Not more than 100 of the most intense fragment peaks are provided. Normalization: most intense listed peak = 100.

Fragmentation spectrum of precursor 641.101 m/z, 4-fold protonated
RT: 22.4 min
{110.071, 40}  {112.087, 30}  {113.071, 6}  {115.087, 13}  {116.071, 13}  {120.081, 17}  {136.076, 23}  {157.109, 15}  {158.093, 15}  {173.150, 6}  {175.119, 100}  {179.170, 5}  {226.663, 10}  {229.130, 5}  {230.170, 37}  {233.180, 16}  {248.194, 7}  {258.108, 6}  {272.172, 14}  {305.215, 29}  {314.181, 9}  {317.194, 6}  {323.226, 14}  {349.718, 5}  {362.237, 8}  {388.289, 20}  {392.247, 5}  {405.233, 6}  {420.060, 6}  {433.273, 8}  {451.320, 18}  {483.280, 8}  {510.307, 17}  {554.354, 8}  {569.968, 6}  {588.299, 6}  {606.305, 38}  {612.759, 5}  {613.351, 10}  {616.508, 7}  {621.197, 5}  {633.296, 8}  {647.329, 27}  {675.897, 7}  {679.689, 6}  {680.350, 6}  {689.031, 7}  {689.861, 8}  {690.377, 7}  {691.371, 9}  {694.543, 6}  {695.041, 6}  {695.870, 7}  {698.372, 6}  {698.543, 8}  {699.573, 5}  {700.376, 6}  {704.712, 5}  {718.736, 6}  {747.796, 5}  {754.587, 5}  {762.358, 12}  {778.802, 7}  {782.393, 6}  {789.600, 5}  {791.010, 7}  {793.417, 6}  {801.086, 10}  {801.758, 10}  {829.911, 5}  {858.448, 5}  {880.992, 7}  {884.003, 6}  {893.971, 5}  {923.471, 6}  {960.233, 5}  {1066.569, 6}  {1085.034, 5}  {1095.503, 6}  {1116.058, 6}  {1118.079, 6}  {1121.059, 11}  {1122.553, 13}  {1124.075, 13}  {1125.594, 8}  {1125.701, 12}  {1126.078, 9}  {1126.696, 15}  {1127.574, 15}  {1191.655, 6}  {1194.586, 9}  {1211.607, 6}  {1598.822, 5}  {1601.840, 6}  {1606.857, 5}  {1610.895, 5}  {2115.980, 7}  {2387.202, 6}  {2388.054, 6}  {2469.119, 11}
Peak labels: y1 175.119, y3 317.194, y6 647.329, y7 762.358, y11 1211.607, y11++ 606.305, b1 433.273, b3 690.377, b6++ 675.897, y1-H2O 157.109, y1-NH3 158.093, y2-NH3 229.130, y10-NH3 1095.503, y11-NH3 1194.586, immonium H 110.071, immonium R-NH3 112.087, cleaved tag 305.215
Rank 1: (tmtpro)-QQELK(tmtpro)DVGHRDQMAAAR (0.90)
Formula: C95[13C]14H183N31[15N]4O33S
Theoretical neutral mass: 2560.3789 Da
Protein's organism: Homo sapiens
Precursor neutral mass: 2560.375 Da

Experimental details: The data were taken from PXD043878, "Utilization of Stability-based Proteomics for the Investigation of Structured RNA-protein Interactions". The analysed material came from Homo sapiens. Enzyme: trypsin. Acquisition: HCD on Orbitrap Exploris 480.